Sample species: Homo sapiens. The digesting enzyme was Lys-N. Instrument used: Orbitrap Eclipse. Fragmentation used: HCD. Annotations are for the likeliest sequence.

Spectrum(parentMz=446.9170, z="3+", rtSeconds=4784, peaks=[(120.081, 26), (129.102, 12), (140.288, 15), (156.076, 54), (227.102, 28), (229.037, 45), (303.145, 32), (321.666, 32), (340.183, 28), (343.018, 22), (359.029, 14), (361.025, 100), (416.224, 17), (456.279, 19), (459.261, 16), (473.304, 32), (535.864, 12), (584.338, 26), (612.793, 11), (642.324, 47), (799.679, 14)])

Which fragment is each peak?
[(156.08, "y1 +H"), (303.15, "y2 +F"), (416.22, "y3 +L"), (642.32, "y5 +PE"), (321.67, "y5++"), (456.28, "b4"), (584.34, "b5 +Q"), (340.18, "b3-NH3"), (227.10, "int(PE)"), (120.08, "imm. F")]

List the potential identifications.
KVEVQLPELFH
Confidence: 0.99

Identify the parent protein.
Voltage-gated potassium channel subunit beta-2 (KCNAB2, Q13303), residues 224 to 234.

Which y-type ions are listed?
y1, y2, y3 and y5.

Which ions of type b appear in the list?
b4 and b5.

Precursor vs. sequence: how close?
Calculated m/z 446.9187 implies an error of -3.9 ppm.